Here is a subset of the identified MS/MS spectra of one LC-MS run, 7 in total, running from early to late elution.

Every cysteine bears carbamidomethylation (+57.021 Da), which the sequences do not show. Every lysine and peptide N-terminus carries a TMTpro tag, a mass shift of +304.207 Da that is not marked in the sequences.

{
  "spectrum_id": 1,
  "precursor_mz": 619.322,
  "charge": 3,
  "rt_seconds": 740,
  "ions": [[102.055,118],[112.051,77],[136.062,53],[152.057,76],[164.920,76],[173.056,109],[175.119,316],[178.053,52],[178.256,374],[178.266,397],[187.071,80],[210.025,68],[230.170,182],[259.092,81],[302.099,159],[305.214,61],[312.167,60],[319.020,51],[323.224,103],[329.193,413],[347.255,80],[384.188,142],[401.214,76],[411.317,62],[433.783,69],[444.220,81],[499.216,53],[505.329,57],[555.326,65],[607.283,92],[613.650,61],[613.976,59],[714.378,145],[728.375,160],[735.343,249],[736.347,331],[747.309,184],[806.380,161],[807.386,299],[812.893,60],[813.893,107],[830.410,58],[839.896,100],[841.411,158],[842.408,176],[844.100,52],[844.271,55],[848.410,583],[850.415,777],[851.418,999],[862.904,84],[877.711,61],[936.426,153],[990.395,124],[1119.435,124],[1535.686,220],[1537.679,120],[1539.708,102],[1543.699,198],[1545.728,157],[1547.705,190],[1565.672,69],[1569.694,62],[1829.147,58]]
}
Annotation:
ion	m/z
y1	175.119
y3	401.214
y6	747.309
y8	990.395
y9	1119.435
b2++	433.783
b4++	555.326
b7++	728.375
y3-NH3	384.188
prec-NH3+++	613.650
E immonium	102.055
cleaved tag	305.214
Call: KENEEGCPER [strong]
Bond coverage: 5 of 9; Protein: 17S U2 SnRNP complex component HTATSF1 (Htatsf1, Q8BGC0)

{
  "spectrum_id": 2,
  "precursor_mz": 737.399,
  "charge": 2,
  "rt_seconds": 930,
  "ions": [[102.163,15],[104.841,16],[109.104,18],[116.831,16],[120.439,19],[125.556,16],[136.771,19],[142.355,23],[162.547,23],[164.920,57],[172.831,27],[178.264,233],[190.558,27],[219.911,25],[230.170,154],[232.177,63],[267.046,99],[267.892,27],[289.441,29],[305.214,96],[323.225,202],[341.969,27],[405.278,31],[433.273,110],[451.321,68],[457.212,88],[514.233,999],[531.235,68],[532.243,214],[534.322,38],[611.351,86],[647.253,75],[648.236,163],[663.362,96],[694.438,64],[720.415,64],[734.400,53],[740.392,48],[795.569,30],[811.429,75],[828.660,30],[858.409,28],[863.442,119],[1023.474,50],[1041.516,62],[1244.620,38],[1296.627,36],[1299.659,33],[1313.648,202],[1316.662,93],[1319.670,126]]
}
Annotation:
ion	m/z
y1	451.321
y2	611.351
y3	740.392
y4	811.429
y6	1041.516
b1	433.273
b2	534.322
b3	663.362
b4	734.400
b5	863.442
b6	1023.474
a1	405.278
cleaved tag	305.214
Call: QTEAECK [very strong]
Bond coverage: 6 of 6; Protein: Voltage-dependent L-type calcium channel subunit alpha-1C (Cacna1c, Q01815)

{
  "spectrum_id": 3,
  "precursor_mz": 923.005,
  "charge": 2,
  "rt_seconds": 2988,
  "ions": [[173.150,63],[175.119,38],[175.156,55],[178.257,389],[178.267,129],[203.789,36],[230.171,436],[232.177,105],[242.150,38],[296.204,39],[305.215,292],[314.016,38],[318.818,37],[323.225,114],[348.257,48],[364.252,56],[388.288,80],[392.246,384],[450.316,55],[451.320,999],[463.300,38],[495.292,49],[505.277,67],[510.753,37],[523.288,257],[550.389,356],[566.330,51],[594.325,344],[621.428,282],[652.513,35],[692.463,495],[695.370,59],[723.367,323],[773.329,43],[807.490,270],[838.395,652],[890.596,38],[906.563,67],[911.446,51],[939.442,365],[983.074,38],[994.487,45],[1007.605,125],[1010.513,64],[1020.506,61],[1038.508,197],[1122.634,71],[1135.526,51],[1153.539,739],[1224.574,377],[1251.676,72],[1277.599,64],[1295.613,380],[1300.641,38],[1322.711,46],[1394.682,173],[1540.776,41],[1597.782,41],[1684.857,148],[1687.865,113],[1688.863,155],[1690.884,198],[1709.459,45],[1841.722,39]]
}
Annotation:
ion	m/z
y1	451.320
y2	550.389
y3	621.428
y4	692.463
y5	807.490
y6	906.563
y7	1007.605
y8	1122.634
y9	1251.676
y10	1322.711
b1	392.246
b2	523.288
b3	594.325
b4	723.367
b5	838.395
b6	939.442
b7	1038.508
b8	1153.539
b9	1224.574
b10	1295.613
b11	1394.682
b2-H2O	505.277
b7-H2O	1020.506
b8-H2O	1135.526
b10-H2O	1277.599
a1	364.252
a2	495.292
a3	566.330
a4	695.370
a6	911.446
a7	1010.513
internal-AAV	242.150
cleaved tag	305.215
Call: SMAEDTVDAAVK [very strong]
Bond coverage: 11 of 11; Protein: Glycerol-3-phosphate dehydrogenase, mitochondrial (Gpd2, Q64521)

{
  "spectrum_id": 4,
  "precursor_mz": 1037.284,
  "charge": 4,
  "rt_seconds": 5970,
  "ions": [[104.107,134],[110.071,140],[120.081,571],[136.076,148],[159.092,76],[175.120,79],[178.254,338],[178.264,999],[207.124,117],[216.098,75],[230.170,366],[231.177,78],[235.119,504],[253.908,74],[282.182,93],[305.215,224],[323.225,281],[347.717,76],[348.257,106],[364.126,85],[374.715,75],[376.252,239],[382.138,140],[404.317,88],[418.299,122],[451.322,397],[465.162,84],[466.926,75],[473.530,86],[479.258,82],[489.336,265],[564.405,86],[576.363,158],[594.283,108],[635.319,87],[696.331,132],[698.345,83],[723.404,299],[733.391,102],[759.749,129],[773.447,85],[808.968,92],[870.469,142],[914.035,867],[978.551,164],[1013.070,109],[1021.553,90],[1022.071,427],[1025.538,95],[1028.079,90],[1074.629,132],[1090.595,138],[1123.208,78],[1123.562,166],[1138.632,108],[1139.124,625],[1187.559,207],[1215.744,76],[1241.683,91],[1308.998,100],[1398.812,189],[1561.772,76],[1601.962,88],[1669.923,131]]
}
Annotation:
ion	m/z
y1	451.322
y2	564.405
y8	1074.629
y11	1398.812
y12++	773.447
y13++	808.968
y15++	914.035
y16++	978.551
y17++	1022.071
y18++	1090.595
y19++	1139.124
y19+++	759.749
y26+++	1025.538
b1	376.252
b2	489.336
b3	576.363
b4	723.404
b5	870.469
b8	1187.559
y17-H2O++	1013.070
b8-CH4SO	1123.562
a1	348.257
internal-PH-CO	207.124
internal-PH	235.119
internal-PLA	282.182
internal-FSDD	465.162
H immonium	110.071
F immonium	120.081
cleaved tag	305.215
Call: ALSM[Oxidation]FSDDFGSFMLPHSEPLAFPARPGGQGNIK [very strong]
Bond coverage: 18 of 32; Protein: Heat shock protein beta-7 (Hspb7, P35385)

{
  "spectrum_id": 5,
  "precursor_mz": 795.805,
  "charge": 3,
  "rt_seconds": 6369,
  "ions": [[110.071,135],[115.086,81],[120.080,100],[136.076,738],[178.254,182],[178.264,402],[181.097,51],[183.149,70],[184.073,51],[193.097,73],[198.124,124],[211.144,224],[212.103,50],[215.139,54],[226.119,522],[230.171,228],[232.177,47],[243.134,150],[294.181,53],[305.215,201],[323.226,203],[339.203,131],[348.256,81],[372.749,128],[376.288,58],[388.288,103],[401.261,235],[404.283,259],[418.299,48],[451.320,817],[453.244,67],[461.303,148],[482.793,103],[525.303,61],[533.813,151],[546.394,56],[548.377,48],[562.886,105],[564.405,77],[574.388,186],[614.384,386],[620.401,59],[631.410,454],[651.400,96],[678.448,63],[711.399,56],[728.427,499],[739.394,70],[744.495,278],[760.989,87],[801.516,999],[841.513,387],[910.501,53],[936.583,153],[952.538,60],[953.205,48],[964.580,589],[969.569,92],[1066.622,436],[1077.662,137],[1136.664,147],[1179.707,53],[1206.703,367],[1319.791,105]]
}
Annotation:
ion	m/z
y1	451.320
y2	614.384
y3	728.427
y4	841.513
y5	969.569
y6	1066.622
y6++	533.813
y7	1179.707
b1	404.283
b2	461.303
b3	574.388
b4	631.410
b5	744.495
b6	801.516
b7	964.580
b8	1077.662
b9	1206.703
b10	1319.791
y3-NH3	711.399
y5-NH3	952.538
y6-NH3++	525.303
a1	376.288
a3	546.394
a7	936.583
internal-LP-CO	183.149
internal-PQ-CO	198.124
internal-LP	211.144
internal-LE-CO	215.139
internal-PQ	226.119
internal-LE	243.134
internal-LPQ	339.203
internal-PQIN	453.244
Y immonium	136.076
cleaved tag	305.215
Call: VGLGLGYLELPQINYK [very strong]
Bond coverage: 15 of 15; Protein: Protein flightless-1 homolog (Flii, Q9JJ28)

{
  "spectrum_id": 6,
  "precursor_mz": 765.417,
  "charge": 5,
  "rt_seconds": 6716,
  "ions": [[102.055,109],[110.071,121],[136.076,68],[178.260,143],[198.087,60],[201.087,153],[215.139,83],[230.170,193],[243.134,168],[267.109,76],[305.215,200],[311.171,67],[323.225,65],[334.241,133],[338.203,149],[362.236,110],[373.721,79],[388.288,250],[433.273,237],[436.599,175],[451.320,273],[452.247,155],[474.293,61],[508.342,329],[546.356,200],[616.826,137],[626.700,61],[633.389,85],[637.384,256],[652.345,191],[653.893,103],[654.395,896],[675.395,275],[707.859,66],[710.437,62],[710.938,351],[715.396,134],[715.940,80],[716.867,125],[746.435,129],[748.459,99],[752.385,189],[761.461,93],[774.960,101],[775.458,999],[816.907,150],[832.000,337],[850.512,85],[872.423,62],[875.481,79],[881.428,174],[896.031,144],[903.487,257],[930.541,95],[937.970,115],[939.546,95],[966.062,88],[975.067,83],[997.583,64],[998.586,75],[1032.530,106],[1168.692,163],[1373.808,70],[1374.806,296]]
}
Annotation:
ion	m/z
y1	451.320
y2	508.342
y3	637.384
y5	903.487
y5++	452.247
y6	1032.530
y8++	616.826
y9++	652.345
y10++	716.867
y11++	752.385
y12++	816.907
y13++	881.428
y14++	937.970
b1	433.273
b2	546.356
b3	675.395
b4	746.435
b5	875.481
b6++	654.395
b7++	710.938
b8++	775.458
b9++	832.000
b10++	896.031
b11++	939.546
b12++	975.067
y10-H2O++	707.859
y13-H2O++	872.423
b11-H2O++	930.541
b12-H2O++	966.062
internal-EA	201.087
internal-LE-CO	215.139
internal-LE	243.134
internal-EH	267.109
internal-AEK	633.389
E immonium	102.055
H immonium	110.071
cleaved tag	305.215
Call: QLEAEKLELQSALEEAEASLEHEEGK [very strong]
Bond coverage: 23 of 25; Protein: Myosin-7 (Myh7, Q91Z83)

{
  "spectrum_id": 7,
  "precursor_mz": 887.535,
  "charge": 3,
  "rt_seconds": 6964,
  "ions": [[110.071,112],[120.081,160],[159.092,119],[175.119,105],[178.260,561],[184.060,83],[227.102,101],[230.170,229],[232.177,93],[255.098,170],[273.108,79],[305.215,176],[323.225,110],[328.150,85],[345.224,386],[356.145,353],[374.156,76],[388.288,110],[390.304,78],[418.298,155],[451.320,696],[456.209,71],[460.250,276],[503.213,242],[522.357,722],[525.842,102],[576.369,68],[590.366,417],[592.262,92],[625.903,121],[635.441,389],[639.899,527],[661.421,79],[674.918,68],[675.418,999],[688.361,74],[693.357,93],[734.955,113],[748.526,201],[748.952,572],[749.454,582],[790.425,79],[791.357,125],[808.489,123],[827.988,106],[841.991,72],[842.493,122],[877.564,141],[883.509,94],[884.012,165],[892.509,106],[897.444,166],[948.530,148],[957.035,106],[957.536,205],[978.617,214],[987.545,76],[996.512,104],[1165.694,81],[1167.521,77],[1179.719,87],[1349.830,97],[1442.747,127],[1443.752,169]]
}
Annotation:
ion	m/z
y1	451.320
y2	522.357
y3	635.441
y4	748.526
y5	877.564
y6	978.617
b1	418.298
b4++	525.842
b5	1179.719
b5++	590.366
b6++	639.899
b7	1349.830
b7++	675.418
b8++	748.952
b9++	841.991
b10++	892.509
b11++	957.035
b10-H2O++	883.509
b11-NH3++	948.530
a1	390.304
F immonium	120.081
W immonium	159.092
cleaved tag	305.215
b8++ isotope	749.454
b9++ isotope	842.493
b10-H2O++ isotope	884.012
b11++ isotope	957.536
Call: LKAEEVAFWTELLAK [very strong]
Bond coverage: 12 of 14

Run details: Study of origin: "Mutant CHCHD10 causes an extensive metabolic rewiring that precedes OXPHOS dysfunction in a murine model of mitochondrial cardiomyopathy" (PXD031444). The material is from Mus musculus. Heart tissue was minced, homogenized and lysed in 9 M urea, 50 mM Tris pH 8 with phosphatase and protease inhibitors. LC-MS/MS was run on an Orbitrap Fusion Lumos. Sample details: material: heart. Protease used: trypsin. The fragmentation method was HCD, and the measurements were made on Orbitrap Fusion Lumos.